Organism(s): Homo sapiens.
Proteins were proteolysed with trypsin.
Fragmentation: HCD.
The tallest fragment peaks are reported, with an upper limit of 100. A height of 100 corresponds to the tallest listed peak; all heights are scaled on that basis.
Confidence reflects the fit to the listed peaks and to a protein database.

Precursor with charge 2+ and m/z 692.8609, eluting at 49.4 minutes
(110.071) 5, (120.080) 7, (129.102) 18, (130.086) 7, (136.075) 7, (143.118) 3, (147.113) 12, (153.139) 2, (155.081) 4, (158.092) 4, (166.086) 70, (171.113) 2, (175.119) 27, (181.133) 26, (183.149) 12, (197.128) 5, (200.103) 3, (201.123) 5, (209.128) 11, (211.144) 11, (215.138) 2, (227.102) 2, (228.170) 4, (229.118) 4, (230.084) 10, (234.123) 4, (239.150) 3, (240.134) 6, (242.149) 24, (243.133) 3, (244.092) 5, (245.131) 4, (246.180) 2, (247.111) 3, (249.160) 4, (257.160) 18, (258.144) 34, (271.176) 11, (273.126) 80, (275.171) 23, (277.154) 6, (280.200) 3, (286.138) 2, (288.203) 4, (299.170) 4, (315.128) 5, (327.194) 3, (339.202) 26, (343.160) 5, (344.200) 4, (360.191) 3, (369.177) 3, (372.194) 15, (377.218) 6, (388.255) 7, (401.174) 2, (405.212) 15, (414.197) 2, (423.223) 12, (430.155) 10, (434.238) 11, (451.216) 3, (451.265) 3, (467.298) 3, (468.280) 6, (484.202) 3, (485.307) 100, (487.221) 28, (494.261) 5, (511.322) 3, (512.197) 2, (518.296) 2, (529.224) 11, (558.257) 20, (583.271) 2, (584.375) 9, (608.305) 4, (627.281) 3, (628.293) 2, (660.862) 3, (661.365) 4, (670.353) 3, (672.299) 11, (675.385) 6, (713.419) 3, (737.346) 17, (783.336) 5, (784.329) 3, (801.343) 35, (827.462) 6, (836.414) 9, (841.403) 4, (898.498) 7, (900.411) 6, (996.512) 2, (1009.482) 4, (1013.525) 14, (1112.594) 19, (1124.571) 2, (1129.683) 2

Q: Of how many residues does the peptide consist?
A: Peptide length = 12 residues.

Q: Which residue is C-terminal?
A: Residue: lysine (K).

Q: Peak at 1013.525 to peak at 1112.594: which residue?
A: The gap is 99.069, which matches valine (V), residue mass 99.068.

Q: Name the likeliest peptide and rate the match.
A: (ac)-VMVDANEVPIQK
ID confidence: almost certain, 99%

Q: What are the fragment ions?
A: y1-18 129.102 | y1-17 130.086 | y1 147.113 | int(PI-28) 183.149 | int(VP) 197.128 | int(EV-28) 201.123 | int(PI) 211.144 | int(EV) 229.118 | int(IQ) 242.149 | int(NE) 244.092 | a2 245.131 | y2-18 257.160 | y2-17 258.144 | b2 273.126 | y2 275.171 | int(VDA) 286.138 | int(ANE) 315.128 | int(PIQ) 339.202 | int(NEV) 343.160 | a3 344.200 | b3 372.194 | y3 388.255 | int(ANEV) 414.197 | int(DANE) 430.155 | y4-18 467.298 | y4-17 468.280 | y4 485.307 | b4 487.221 | b5 558.257 | y5 584.375 | b6 672.299 | y6 713.419 | b7-18 783.336 | b7 801.343 | y7 827.462 | y8 898.498 | b8 900.411 | y9 1013.525 | y10 1112.594

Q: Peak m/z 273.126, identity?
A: m/z 273.126, ion b2, the first 2 residues (VM), charge 1+.